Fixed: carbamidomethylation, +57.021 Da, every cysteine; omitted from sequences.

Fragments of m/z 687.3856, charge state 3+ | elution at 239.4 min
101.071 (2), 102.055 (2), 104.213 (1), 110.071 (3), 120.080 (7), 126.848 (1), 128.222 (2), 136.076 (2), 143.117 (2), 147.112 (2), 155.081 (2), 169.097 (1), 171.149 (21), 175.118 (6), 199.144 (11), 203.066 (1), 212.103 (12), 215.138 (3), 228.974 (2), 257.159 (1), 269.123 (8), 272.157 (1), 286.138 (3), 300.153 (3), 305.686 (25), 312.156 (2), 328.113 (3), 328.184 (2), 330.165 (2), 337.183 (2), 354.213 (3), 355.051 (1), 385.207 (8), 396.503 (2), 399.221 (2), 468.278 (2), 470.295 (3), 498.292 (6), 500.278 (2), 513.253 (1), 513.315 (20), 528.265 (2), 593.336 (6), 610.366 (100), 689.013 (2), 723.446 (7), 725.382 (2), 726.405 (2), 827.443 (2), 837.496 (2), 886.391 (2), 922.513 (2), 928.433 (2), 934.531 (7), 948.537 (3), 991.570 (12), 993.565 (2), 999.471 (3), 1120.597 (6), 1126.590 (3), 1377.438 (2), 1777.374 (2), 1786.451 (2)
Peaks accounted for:
y5: 610.366
y5 2+: 305.686
a2: 171.149
y4: 513.315
y9: 991.570
internal PN: 212.103
b2: 199.144
internal GPN: 269.123
b4: 385.207
y8: 934.531
y6: 723.446
y5-NH3: 593.336
y10: 1120.597
b5: 498.292
y1: 175.118
a5: 470.295
internal VEG: 286.138
internal TL: 215.138
internal EGI: 300.153
b11: 1126.590
b8: 827.443
b7: 726.405
internal LDT-H2O: 312.156
internal VEGI: 399.221
y13 2+: 725.382
b3: 328.184
y7: 837.496
immonium E: 102.055
internal LDT: 330.165
b9-H2O: 922.513
internal GP: 155.081
immonium Q: 101.071
y4 2+: 257.159
Ranked matches:
#1 VVEGILDTLEGPNIPPIQR (99%)
Share of listed intensity explained: 83%
Cleavages seen: 15 of 18
Protein match: Protein YIPF3 (YIPF3, Q9GZM5)
Position in protein: 299-317

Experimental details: In terms of species, the sample is from Homo sapiens. Sample details: fraction: 03. Digestion: trypsin. Frag. method: HCD.